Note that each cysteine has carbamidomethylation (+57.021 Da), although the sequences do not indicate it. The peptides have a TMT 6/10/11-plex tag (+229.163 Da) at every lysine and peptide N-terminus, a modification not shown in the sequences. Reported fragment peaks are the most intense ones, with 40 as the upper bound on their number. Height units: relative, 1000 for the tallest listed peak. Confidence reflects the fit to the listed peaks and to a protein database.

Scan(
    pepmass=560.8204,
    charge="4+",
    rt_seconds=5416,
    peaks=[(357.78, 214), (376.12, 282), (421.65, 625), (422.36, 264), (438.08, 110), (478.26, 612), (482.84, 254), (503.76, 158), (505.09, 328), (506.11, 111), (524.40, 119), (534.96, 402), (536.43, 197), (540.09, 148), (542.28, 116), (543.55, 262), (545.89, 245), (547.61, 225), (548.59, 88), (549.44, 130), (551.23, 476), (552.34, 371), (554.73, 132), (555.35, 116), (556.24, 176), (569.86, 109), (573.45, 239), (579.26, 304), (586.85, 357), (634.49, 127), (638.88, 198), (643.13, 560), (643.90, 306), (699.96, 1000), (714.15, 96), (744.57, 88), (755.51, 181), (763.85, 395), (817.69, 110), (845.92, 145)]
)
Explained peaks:
| m/z | ion |
|---|---|
| 699.96 | y10^2+ |
| 421.65 | b5^2+ |
| 478.26 | b6^2+ |
| 643.13 | y9^2+ |
| 551.23 | b3 or y7^2+ |
| 534.96 | b7^2+ |
| 763.85 | y11^2+ |
| 586.85 | y8^2+ |
| 505.09 | y2 |
| 579.26 | b13^3+ |
| 376.12 | y1 |
| 482.84 | y6^2+ |
| 357.78 | b4^2+ |
| 638.88 | b9^2+ |
| 556.24 | precursor-H2O^4+ |
| 506.11 | y2 iso1 |
| 817.69 | b12^2+ |
| 438.08 | b2 |
| 714.15 | b4 |
| 744.57 | b11^2+ |
Assignment: HALYQLLAHPNFTEK
Confidence: 99%
Modifications: only the fixed ones | Molecular formula: C99[13C]8H164N24[15N]2O26 | Monoisotopic mass: 2239.2519 Da | Mass error: +0.3 ppm | Explained intensity: 65% | Bond coverage: 10 of 14 | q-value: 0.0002 | From protein: Transformation/transcription domain-associated protein (Trrap, A0A1D5RLL4) | Residues: 983-997 | Measured neutral mass: 2239.252 Da | Residues the ladder does not order: H1-A2, L3-Y4, A8-H9, P10-N11

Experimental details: Source species: Mus musculus. Digest: trypsin. These are CID spectra. Expect fragment mass errors of up to 0.5 m/z.